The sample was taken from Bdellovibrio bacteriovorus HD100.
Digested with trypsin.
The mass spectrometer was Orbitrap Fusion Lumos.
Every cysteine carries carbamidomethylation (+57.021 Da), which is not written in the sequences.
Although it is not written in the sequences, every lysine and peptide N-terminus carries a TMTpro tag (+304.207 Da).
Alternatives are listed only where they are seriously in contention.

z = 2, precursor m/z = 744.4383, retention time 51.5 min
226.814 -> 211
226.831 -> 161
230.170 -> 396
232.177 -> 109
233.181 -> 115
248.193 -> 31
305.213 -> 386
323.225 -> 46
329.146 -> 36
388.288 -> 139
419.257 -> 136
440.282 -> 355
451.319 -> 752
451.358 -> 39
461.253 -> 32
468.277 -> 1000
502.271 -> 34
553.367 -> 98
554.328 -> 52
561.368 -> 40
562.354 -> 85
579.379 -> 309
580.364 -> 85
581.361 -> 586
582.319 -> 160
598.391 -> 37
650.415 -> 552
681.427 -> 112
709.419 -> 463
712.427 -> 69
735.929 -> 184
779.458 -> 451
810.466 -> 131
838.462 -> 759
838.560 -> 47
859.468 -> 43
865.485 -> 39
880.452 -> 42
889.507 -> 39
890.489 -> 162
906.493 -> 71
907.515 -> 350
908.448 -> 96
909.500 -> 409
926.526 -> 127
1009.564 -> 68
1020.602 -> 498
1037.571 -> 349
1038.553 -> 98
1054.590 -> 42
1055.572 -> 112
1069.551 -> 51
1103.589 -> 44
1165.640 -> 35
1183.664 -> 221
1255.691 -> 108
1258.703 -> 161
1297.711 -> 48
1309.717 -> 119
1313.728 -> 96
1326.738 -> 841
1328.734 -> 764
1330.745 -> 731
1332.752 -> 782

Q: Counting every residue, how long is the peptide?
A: Its length is 7 residues.

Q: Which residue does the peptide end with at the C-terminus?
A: Lysine (K).

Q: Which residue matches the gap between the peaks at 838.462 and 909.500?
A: Observed difference: 71.038. Matching residue: alanine (A). Residue mass: 71.037.

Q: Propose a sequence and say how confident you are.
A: YLQEAQK
Posterior probability: 99%

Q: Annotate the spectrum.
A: intact tag (305.21); int QEA (329.15); a1 (440.28); y1 (451.32); b1 (468.28); a2 (553.37); y2-18 (561.37); y2-17 (562.35); y2 (579.38); b2 (581.36); y3 (650.42); a3 (681.43); b3 (709.42); precursor-17^2 (735.93); y4 (779.46); a4 (810.47); b4 (838.46); y5-18 (889.51); y5-17 (890.49); y5 (907.52); b5 (909.50); y6 (1020.60)

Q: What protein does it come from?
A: D-glycero-beta-D-manno-heptose 1-phosphate adenylyltransferase (B9G79_03045, A0A1Z3N568), residues 41 to 47.

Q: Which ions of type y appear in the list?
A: y1, y2, y3, y4, y5 and y6.

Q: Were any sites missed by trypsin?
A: Missed sites: 0.

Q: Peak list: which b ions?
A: b1, b2, b3, b4 and b5.